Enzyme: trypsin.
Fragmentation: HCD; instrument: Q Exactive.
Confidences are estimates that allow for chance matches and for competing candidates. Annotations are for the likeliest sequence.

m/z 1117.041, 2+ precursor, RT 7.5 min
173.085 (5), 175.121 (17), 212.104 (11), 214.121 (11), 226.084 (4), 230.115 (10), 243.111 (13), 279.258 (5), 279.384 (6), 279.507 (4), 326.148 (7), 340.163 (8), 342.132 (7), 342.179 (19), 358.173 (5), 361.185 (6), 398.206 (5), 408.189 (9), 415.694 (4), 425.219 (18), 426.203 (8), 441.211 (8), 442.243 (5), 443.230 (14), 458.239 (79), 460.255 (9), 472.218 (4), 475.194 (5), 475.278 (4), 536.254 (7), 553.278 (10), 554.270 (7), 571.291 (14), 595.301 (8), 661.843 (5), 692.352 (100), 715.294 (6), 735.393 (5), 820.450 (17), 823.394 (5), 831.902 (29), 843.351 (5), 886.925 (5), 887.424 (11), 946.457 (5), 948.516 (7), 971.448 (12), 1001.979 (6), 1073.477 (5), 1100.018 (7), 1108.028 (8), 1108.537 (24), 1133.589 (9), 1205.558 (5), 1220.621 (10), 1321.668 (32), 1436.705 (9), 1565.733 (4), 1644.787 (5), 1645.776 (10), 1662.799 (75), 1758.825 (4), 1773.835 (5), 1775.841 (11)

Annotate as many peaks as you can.
175.121 [y1], 361.185 [y3], 458.239 [y4], 595.301 [y5], 692.352 [y6], 820.450 [y7], 948.516 [y8], 1133.589 [y10], 1220.621 [y11], 1321.668 [y12], 1436.705 [y13], 1565.733 [y14], 1662.799 [y15], 831.902 [y15^2], 946.457 [y17^2], 214.121 [b2], 342.179 [b3], 443.230 [b4], 571.291 [b5], 1775.841 [b16], 441.211 [y4-NH3], 1644.787 [y15-H2O], 1645.776 [y15-NH3], 823.394 [y15-NH3^2], 1773.835 [y16-NH3], 886.925 [y16-H2O^2], 887.424 [y16-NH3^2], 1001.979 [y18-NH3^2], 425.219 [b4-H2O], 426.203 [b4-NH3], 553.278 [b5-H2O], 1758.825 [b16-NH3], 1108.028 [parent-H2O^2], 1108.537 [parent-NH3^2], 212.104 [int QT-H2O], 230.115 [int QT], 243.111 [int NQ], 340.163 [int QTQ-H2O], 342.132 [int PED], 358.173 [int QTQ], 442.243 [int GQQK], 472.218 [int NQTQ]

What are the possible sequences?
VNQTQPEDTSGQQKPHPGER
Chance of being right: 99%